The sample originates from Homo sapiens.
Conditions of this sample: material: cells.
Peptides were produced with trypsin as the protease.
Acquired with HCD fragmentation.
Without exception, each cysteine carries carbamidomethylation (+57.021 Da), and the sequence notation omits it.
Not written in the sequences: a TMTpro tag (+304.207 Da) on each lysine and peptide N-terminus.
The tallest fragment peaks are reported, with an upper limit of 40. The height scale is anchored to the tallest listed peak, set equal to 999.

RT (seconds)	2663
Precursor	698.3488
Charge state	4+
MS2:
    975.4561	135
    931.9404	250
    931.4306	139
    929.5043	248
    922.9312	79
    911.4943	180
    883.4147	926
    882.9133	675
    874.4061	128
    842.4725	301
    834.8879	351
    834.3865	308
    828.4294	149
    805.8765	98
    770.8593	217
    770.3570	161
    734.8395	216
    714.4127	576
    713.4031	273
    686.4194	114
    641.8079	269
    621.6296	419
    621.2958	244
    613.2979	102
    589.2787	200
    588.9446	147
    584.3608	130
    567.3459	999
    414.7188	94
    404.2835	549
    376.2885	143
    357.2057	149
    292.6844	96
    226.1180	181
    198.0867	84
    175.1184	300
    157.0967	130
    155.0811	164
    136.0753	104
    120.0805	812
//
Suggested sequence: VYFQSPPGAAGEGPGGADDEGPVRR, 0.99
Molecular formula: C115[13C]7H185N33[15N]2O40 | Calculated monoisotopic mass: 2789.3694 Da | Mass error: -1.2 ppm | Intensity explained: 93% | Bond coverage: 16 of 24 | Species: Homo sapiens | Residues the ladder does not order: G11-E12, P14-D18, G21-R24
Fragment ions: Imm-F = 120.0805, Imm-Y = 136.0753, internal-PG = 155.0811, y1 = 175.1184, internal-PGA = 226.1180, y5 2+ = 292.6844, y6 2+ = 357.2057, a1 = 376.2885, b1 = 404.2835, y7 2+ = 414.7188, b2 = 567.3459, y5 = 584.3608, y19 3+ = 588.9446, y19 3+ isotope = 589.2787, y12 2+ = 613.2979, y20 3+ = 621.2958, y20 3+ isotope = 621.6296, y13 2+ = 641.8079, a3 = 686.4194, y6 = 713.4031, b3 = 714.4127, y15 2+ = 734.8395, y16 2+ = 770.3570, y16 2+ isotope = 770.8593, y17 2+ = 805.8765, y7 = 828.4294, y18 2+ = 834.3865, y18 2+ isotope = 834.8879, b4 = 842.4725, y19-NH3 2+ = 874.4061, y19 2+ = 882.9133, y19 2+ isotope = 883.4147, b5-H2O = 911.4943, y20-NH3 2+ = 922.9312, b5 = 929.5043